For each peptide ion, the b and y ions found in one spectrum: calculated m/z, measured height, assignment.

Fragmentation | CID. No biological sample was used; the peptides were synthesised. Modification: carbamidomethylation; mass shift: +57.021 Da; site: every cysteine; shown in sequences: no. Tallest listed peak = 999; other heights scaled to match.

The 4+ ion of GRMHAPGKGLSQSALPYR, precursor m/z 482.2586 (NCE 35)
169.595	1 "y2^2",
173.089	1 "b3^2",
175.119	17 "y1",
185.094	5 "b5^3",
214.130	9 "b2",
217.445	2 "b6^3",
236.452	1 "b7^3",
241.618	77 "b4^2",
277.137	307 "b5^2",
279.150	3 "b8^3",
298.157	2 "b9^3",
310.182	8 "y5^2",
325.663	10 "b6^2",
335.852	5 "b10^3",
338.182	40 "y2",
345.170	14 "b3",
353.698	17 "y6^2",
354.174	17 "b7^2",
364.863	10 "b11^3",
407.231	2 "y11^3",
407.549	63 "b12^3",
417.727	33 "y7^2",
418.221	26 "b8^2",
426.238	20 "y12^3",
435.235	999 "y3",
436.559	332 "b13^3",
460.238	107 "b14^3",
482.229	11 "b4",
482.268	11 "y14^3",
503.274	28 "b10^2",
517.785	13 "y9^2",
530.284	14 "b16^3",
546.296	16 "y10^2",
546.790	63 "b11^2",
548.319	402 "y4",
553.266	269 "b5",
584.638	7 "b17^3",
610.819	64 "b12^2",
619.356	134 "y5",
623.669	12 "y17^3",
638.854	49 "y12^2",
650.319	11 "b6",
654.336	49 "b13^2",
687.380	275 "y13^2",
689.854	639 "b14^2",
706.388	129 "y6",
707.341	56 "b7",
722.899	22 "y14^2",
746.396	130 "b15^2",
791.428	4 "y15^2",
834.447	3 "y7",
835.436	2 "b8",
876.454	1 "b17^2",
921.479	4 "y8",
934.999	1 "y17^2",
1005.541	1 "b10",
1034.563	1 "y9",
1091.584	2 "y10",
1092.573	1 "b11",
1220.632	1 "b12"

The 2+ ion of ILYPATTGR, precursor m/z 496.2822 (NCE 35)
175.119	4 "y1",
227.175	354 "b2",
232.140	9 "y2",
253.140	1 "y5^2",
301.666	46 "y6^2",
333.188	10 "y3",
383.198	799 "y7^2",
390.239	500 "b3",
434.236	19 "y4",
439.740	8 "y8^2",
487.292	57 "b4",
505.273	26 "y5",
558.329	9 "b5",
602.326	999 "y6",
659.376	7 "b6",
760.424	5 "b7",
765.389	642 "y7",
817.445	1 "b8",
878.473	20 "y8"

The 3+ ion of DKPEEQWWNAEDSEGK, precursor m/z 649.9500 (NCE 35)
204.134	61 "y2",
244.129	142 "b2",
300.137	7 "b5^2",
332.643	14 "y6^2",
333.177	26 "y3",
341.182	6 "b3",
364.167	54 "b6^2",
368.161	46 "y7^2",
420.209	79 "y4",
425.183	142 "y8^2",
457.206	135 "b7^2",
470.225	45 "b4",
518.223	333 "y9^2",
535.236	278 "y5",
550.246	451 "b8^2",
599.267	164 "b5",
607.267	419 "b9^2",
611.262	180 "y10^2",
642.786	126 "b10^2",
664.278	576 "y6",
675.291	69 "y11^2",
707.307	137 "b11^2",
727.326	211 "b6",
735.316	793 "y7",
739.813	38 "y12^2",
764.821	69 "b12^2",
804.334	4 "y13^2",
849.358	999 "y8",
852.860	691 "y14^2",
872.858	137 "b14^2",
901.369	200 "b15^2",
913.405	391 "b7",
1035.438	258 "y9",
1099.484	135 "b8",
1213.527	26 "b9",
1221.517	30 "y10",
1284.564	5 "b10",
1478.618	2 "y12"

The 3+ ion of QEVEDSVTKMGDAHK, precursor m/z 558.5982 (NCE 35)
178.108	1 "y3^2",
235.622	5 "y4^2",
258.108	41 "b2",
264.132	15 "y5^2",
284.172	4 "y2",
329.652	28 "y6^2",
355.209	156 "y3",
357.177	16 "b3",
393.700	68 "y7^2",
444.224	117 "y8^2",
470.236	55 "y4",
486.219	26 "b4",
493.758	100 "y9^2",
508.748	5 "b9^2",
527.257	213 "y5",
537.274	429 "y10^2",
594.788	620 "y11^2",
601.246	21 "b5",
658.298	95 "y6",
659.309	999 "y12^2",
660.293	162 "b12^2",
695.811	8 "b13^2",
708.843	474 "y13^2",
764.341	114 "b14^2",
773.364	75 "y14^2",
786.393	18 "y7",
787.347	6 "b7",
887.440	14 "y8",
888.395	11 "b8",
1016.490	5 "b9",
1073.541	1 "y10",
1188.568	1 "y11",
1319.578	1 "b12"

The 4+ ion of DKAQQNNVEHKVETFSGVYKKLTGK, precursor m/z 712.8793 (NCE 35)
204.134	7 "y2",
222.116	4 "b4^2",
244.129	74 "b2",
279.845	30 "y7^3",
286.145	7 "b5^2",
305.182	36 "y3",
312.867	9 "y8^3",
315.166	58 "b3",
331.875	11 "y9^3",
343.167	16 "b6^2",
360.885	13 "y10^3",
400.188	38 "b7^2",
418.266	66 "y4",
419.263	102 "y7^2",
443.225	40 "b4",
443.591	40 "y12^3",
449.723	41 "b8^2",
464.572	12 "b12^3",
486.605	32 "y13^3",
497.308	68 "y9^2",
507.587	14 "b13^3",
514.244	25 "b9^2",
519.628	11 "y14^3",
540.824	79 "y10^2",
546.361	137 "y5",
562.326	69 "y15^3",
571.283	65 "b5",
582.773	105 "b10^2",
590.292	47 "b15^3",
608.012	420 "y16^3",
614.358	106 "y11^2",
619.303	67 "b16^3",
638.310	170 "b17^3",
646.821	256 "b11^2",
651.026	108 "y17^3",
664.882	190 "y12^2",
671.333	122 "b18^3",
674.456	367 "y6",
685.326	201 "b6",
696.355	335 "b12^2",
725.687	55 "b19^3",
729.404	110 "y13^2",
760.078	135 "y20^3",
760.876	134 "b13^2",
768.385	77 "b20^3",
778.938	576 "y14^2",
799.369	99 "b7",
802.764	179 "y21^3",
811.084	177 "b21^3",
811.400	177 "b14^2",
837.519	268 "y7",
842.985	284 "y15^2",
845.450	272 "y22^3",
848.778	150 "b22^3",
869.129	999 "y23^3",
882.461	182 "b23^3",
884.934	117 "b15^2",
898.438	85 "b8",
911.515	275 "y16^2",
911.828	275 "y24^3",
928.450	82 "b16^2",
936.588	54 "y8",
956.961	125 "b17^2",
976.036	126 "y17^2",
993.609	125 "y9",
1006.495	159 "b18^2",
1025.570	47 "y18^2",
1027.480	138 "b9",
1080.641	92 "y10",
1082.592	61 "y19^2",
1088.027	73 "b19^2",
1139.613	79 "y20^2",
1164.539	40 "b10",
1203.642	22 "y21^2",
1227.710	21 "y11",
1267.672	7 "y22^2",
1272.664	6 "b22^2",
1292.634	4 "b11",
1303.190	1 "y23^2",
1328.757	16 "y12",
1351.698	1 "b24^2",
1391.703	1 "b12",
1457.800	12 "y13",
1520.745	1 "b13",
1556.868	4 "y14",
1621.793	1 "b14",
1684.963	2 "y15"

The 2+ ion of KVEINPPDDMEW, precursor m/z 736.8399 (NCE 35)
205.097	1 "y1",
228.171	4 "b2",
334.140	17 "y2",
341.200	1 "b6^2",
357.213	9 "b3",
447.240	2 "b8^2",
465.180	13 "y3",
470.297	112 "b4",
570.274	16 "b10^2",
580.207	12 "y4",
584.340	345 "b5",
634.795	161 "b11^2",
681.393	45 "b6",
695.234	7 "y5",
778.446	2 "b7",
792.287	47 "y6",
889.340	999 "y7",
893.473	29 "b8",
1003.383	183 "y8",
1008.500	32 "b9",
1116.467	17 "y9",
1139.540	112 "b10",
1245.509	13 "y10",
1268.583	295 "b11",
1344.578	1 "y11"

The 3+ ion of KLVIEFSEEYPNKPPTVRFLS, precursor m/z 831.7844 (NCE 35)
242.186	26 "b2",
261.655	7 "y4^2",
292.194	2 "b5^2",
311.190	10 "y5^2",
341.255	65 "b3",
366.202	8 "y3",
409.245	8 "b7^2",
410.240	45 "y7^2",
454.339	57 "b4",
458.766	174 "y8^2",
522.303	73 "y4",
522.814	73 "y9^2",
538.287	20 "b9^2",
579.835	55 "y10^2",
583.381	71 "b5",
621.372	88 "y5",
628.362	187 "y11^2",
668.345	80 "b11^2",
709.893	511 "y12^2",
722.420	565 "y6",
725.367	201 "b12^2",
730.450	195 "b6",
774.414	190 "y13^2",
789.414	58 "b13^2",
817.482	113 "b7",
819.472	364 "y7",
837.940	9 "b14^2",
882.452	122 "y15^2",
886.467	38 "b15^2",
916.525	999 "y8",
946.524	127 "b8",
955.986	271 "y16^2",
986.525	28 "b17^2",
1020.507	353 "y17^2",
1044.620	52 "y9",
1064.575	50 "b18^2",
1075.567	283 "b9",
1077.049	352 "y18^2",
1126.583	789 "y19^2",
1158.663	53 "y10",
1183.126	676 "y20^2",
1194.652	53 "b20^2",
1238.630	358 "b10",
1255.716	86 "y11",
1335.683	32 "b11",
1418.779	15 "y12",
1449.726	44 "b12",
1547.822	9 "y13",
1577.821	19 "b13",
1763.896	10 "y15"